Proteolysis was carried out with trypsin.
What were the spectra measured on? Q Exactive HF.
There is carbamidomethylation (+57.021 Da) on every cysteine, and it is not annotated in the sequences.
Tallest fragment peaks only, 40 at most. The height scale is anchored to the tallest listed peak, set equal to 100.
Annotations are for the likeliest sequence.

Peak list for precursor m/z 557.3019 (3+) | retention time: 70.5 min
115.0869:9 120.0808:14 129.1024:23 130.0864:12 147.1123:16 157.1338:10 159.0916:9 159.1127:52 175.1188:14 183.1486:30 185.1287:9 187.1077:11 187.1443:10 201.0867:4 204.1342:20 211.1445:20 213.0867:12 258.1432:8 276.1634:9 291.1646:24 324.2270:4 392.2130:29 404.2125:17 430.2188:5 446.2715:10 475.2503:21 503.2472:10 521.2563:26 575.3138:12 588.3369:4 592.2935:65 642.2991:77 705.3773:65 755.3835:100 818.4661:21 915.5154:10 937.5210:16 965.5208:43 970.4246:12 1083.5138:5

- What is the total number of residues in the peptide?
  15 residues.

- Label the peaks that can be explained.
  129.1024,y1-H2O
130.0864,y1-NH3
147.1123,y1
157.1338,int LA-CO
159.0916,W immonium
183.1486,int LP-CO
185.1287,int LA
187.1077,y2-NH3
201.0867,int AE
204.1342,y2
211.1445,int LP
213.0867,int PD
291.1646,y3
324.2270,int LPL
392.2130,y4
430.2188,b3
503.2472,y5-H2O
521.2563,y5
592.2935,y6
642.2991,b5
705.3773,y7
755.3835,b6
818.4661,y8
915.5154,y9
937.5210,a8
965.5208,b8

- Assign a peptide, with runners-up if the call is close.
  SWRPDLPLLAETSGK (prob. 0.99)
Looks chimeric with: SVIAHTMDDLLAGAEK, 3+, precursor 557.62. Ions: y4 404.2125, y5 475.2503, y6 588.3369, b9 970.4246, b10 1083.5138